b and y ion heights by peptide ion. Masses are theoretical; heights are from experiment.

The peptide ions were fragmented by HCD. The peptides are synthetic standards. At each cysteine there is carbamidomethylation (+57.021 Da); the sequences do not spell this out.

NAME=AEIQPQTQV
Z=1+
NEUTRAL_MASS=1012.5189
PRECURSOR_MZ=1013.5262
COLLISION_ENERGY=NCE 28
#mass|relative abundance [%]|annotation
201.087|4|b2
246.145|1|y2
314.171|5|b3
347.193|11|y3
442.230|6|b4
475.251|2|y4
539.282|2|b5
572.304|100|y5
667.341|3|b6
700.362|4|y6
768.389|5|b7
813.446|1|y7
896.447|4|b8

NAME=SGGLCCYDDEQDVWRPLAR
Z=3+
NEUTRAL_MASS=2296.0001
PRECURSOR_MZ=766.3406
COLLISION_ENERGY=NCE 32
#mass|relative abundance [%]|annotation
145.061|7|b2
175.119|11|y1
202.082|38|b3
246.156|1|y2
306.701|1|y5(2+)
315.166|16|b4
399.740|2|y6(2+)
449.275|18|y7(2+)
456.293|14|y4
475.197|7|b5
506.788|3|y8(2+)
570.817|11|y9(2+)
635.339|34|y10(2+)
692.852|37|y11(2+)
750.365|53|y12(2+)
831.897|78|y13(2+)
897.542|6|y7
911.912|100|y14(2+)
991.928|94|y15(2+)
1048.470|5|y16(2+)
1076.981|4|y17(2+)

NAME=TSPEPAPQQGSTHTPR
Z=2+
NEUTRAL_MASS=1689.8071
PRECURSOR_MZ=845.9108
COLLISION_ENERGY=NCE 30
#mass|relative abundance [%]|annotation
189.087|3|b2
272.172|12|y2
373.219|7|y3
415.182|7|b4
554.778|41|y10(2+)
583.272|7|b6
638.823|100|y12(2+)
703.345|2|y13(2+)
751.871|71|y14(2+)
755.379|8|y7
795.387|4|y15(2+)
883.438|4|y8
1108.549|52|y10
1276.639|37|y12

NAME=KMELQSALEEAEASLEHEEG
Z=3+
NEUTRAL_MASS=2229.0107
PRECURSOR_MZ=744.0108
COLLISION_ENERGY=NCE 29
#mass|relative abundance [%]|annotation
205.082|6|y2
389.185|15|b3
394.702|14|b7(2+)
451.244|9|b8(2+)
471.183|63|y4
502.269|21|b4
515.766|33|b9(2+)
580.287|64|b10(2+)
600.226|51|y5
615.805|37|b11(2+)
630.328|33|b5
680.327|20|b12(2+)
713.310|41|y6
715.845|10|b13(2+)
717.360|20|b6
759.361|8|b14(2+)
788.397|90|b7
800.342|100|y7
871.379|94|y8
901.481|92|b8
1000.422|55|y9
1013.475|12|b18(2+)
1030.524|76|b9
1071.459|33|y10
1159.566|39|b10
1200.501|15|y11
1230.604|27|b11

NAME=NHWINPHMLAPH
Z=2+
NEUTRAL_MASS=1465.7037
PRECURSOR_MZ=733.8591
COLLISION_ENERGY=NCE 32
#mass|relative abundance [%]|annotation
156.077|44|y1
252.109|95|b2
253.130|100|y2
438.188|42|b3
450.217|11|b7(2+)
515.737|17|b8(2+)
572.279|12|b9(2+)
607.798|9|b10(2+)
665.315|26|b5
705.350|10|y6
802.403|29|y7
899.427|13|b7
916.446|23|y8
1029.530|19|y9
1030.468|14|b8
1143.552|11|b9
1214.589|29|b10

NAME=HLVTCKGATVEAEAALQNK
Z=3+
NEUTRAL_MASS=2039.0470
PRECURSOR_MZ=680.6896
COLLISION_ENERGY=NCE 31
#mass|relative abundance [%]|annotation
147.113|31|y1
251.150|100|b2
261.156|24|y2
350.219|16|b3
389.214|8|y3
434.229|12|b8(2+)
484.753|13|b9(2+)
502.298|26|y4
534.287|11|b10(2+)
573.336|19|y5
598.808|11|b11(2+)
611.297|16|b5
634.327|8|b12(2+)
644.373|16|y6
698.848|11|b13(2+)
715.386|8|y14(2+)
734.367|19|b14(2+)
739.392|11|b6
769.885|18|b15(2+)
773.415|22|y7
844.452|32|y8
867.451|10|b8
895.459|29|y17(2+)
952.001|22|y18(2+)
973.495|35|y9
1072.563|14|y10
1173.611|10|y11
1301.670|10|y13

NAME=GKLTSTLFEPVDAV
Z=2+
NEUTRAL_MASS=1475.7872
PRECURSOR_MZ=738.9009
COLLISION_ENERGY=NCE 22
#mass|relative abundance [%]|annotation
118.086|6|y1
186.124|6|b2
189.123|25|y2
299.208|2|b3
304.150|24|y3
400.255|8|b4
403.219|3|y4
487.287|5|b5
489.269|1|b9(2+)
500.271|100|y5
537.795|4|b10(2+)
587.329|4|b11(2+)
588.335|7|b6
629.314|25|y6
644.843|27|b12(2+)
680.361|63|b13(2+)
701.419|18|b7
776.383|10|y7
848.488|25|b8
889.467|5|y8
977.530|63|b9
990.514|2|y9
1074.583|1|b10
1077.546|3|y10
1173.651|26|b11
1178.594|1|y11
1288.678|14|b12
1291.678|1|y12
1359.715|4|b13

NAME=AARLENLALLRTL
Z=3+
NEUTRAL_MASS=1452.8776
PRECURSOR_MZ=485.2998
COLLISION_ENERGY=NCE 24
#mass|relative abundance [%]|annotation
132.102|1|y1
143.081|1|b2
233.150|2|y2
251.671|1|y4(2+)
271.158|1|b5(2+)
299.183|2|b3
308.213|15|y5(2+)
328.180|11|b6(2+)
343.732|4|y6(2+)
384.722|36|b7(2+)
389.251|13|y3
400.274|2|y7(2+)
420.240|16|b8(2+)
476.782|2|b9(2+)
502.335|57|y4
541.309|6|b5
611.375|3|b11(2+)
615.419|100|y5
655.352|41|b6
661.899|2|b12(2+)
686.456|42|y6
691.928|1|y12(2+)
768.436|26|b7
799.540|1|y7
839.473|19|b8
913.583|1|y8
952.557|2|b9

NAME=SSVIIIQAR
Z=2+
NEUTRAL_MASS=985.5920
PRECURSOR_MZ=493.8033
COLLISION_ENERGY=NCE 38
#mass|relative abundance [%]|annotation
175.071|13|b2
175.119|36|y1
246.156|7|y2
274.140|19|b3
374.215|14|y3
387.224|6|b4
487.299|60|y4
600.383|100|y5
713.467|83|y6
812.535|13|y7
899.567|1|y8

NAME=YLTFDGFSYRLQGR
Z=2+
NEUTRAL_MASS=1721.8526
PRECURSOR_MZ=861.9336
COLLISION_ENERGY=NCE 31
#mass|relative abundance [%]|annotation
175.119|5|y1
232.140|3|y2
277.155|9|b2
360.199|4|y3
378.202|5|b3
440.243|1|y7(2+)
473.283|3|y4
513.778|1|y8(2+)
525.271|1|b4
542.288|100|y9(2+)
599.802|2|y10(2+)
640.298|2|b5
673.336|2|y11(2+)
697.319|1|b6
723.860|5|y12(2+)
780.402|2|y13(2+)
792.448|1|y6
879.480|1|y7
1083.569|2|y9
1094.483|1|b9
1198.596|1|y10
1250.584|1|b10
1345.665|1|y11
1363.668|1|b11
1446.712|1|y12
1491.727|1|b12
1548.748|1|b13

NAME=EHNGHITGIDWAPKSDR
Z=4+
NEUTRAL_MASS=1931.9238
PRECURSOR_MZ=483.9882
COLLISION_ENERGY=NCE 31
#mass|relative abundance [%]|annotation
169.096|1|y4(3+)
175.119|16|y1
267.109|8|b2
288.120|7|b5(2+)
301.666|39|y5(2+)
337.185|7|y6(2+)
344.662|1|b6(2+)
377.178|19|y3
381.152|1|b3
395.186|1|b7(2+)
430.225|21|y7(2+)
438.173|1|b4
480.238|2|b9(2+)
487.738|11|y8(2+)
499.260|3|y13(3+)
505.273|17|y4
518.267|1|y14(3+)
537.752|10|b10(2+)
544.280|5|y9(2+)
556.281|6|y15(3+)
572.791|19|y10(2+)
575.232|16|b5
602.326|100|y5
623.315|35|y11(2+)
630.791|1|b11(2+)
673.363|22|y6
679.857|5|y12(2+)
688.316|3|b6
859.442|12|y7
959.469|1|b9
974.469|12|y8
1074.496|5|b10

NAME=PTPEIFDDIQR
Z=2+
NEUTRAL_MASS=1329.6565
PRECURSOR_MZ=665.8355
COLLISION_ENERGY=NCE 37
#mass|relative abundance [%]|annotation
175.119|36|y1
199.108|89|b2
303.178|9|y2
397.196|2|y6(2+)
416.262|53|y3
425.203|4|b4
531.289|51|y4
566.785|19|y9(2+)
646.315|38|y5
793.384|100|y6
906.468|93|y7
1035.510|49|y8
1132.563|82|y9
1233.611|6|y10